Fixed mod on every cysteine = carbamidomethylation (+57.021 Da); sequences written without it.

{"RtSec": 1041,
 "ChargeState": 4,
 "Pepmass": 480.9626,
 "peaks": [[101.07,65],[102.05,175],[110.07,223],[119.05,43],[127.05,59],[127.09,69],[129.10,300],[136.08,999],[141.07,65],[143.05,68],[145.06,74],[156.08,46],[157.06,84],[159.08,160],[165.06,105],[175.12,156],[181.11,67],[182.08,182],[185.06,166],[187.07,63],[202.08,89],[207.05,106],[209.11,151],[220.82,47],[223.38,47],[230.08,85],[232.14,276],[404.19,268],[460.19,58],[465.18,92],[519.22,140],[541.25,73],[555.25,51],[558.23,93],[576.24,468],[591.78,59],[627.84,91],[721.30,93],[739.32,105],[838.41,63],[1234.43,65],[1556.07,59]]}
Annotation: y1+ 175.12, y2+ 232.14, y4+ 404.19, y5+ 519.22, y6+ 576.24, b2+ 209.11, b7+ 739.32, b8+ 838.41, b10++ 541.25, b11++ 591.78, y6-H2O+ 558.23, y7-H2O+ 721.30, a2+ 181.11, GS-H2O internal 127.05, GS internal 145.06, GDG internal 230.08, imm(E) 102.05, imm(H) 110.07, imm(Y) 136.08
Leading candidate: AHGSKEEVNETYGDGDGR
Probability: 99%
Modifications: none | Formula: C77H117N25O33 | Error: -1.7 ppm | Intensity explained: 63% | Cleavages seen: 10 of 17 | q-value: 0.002 | Precursor neutral mass: 1919.821 Da | Peptide ends: one end was not made by the enzyme

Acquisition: Source organism: Homo sapiens. The digesting enzyme was trypsin. Instrument = LTQ Orbitrap Elite; fragmentation = HCD.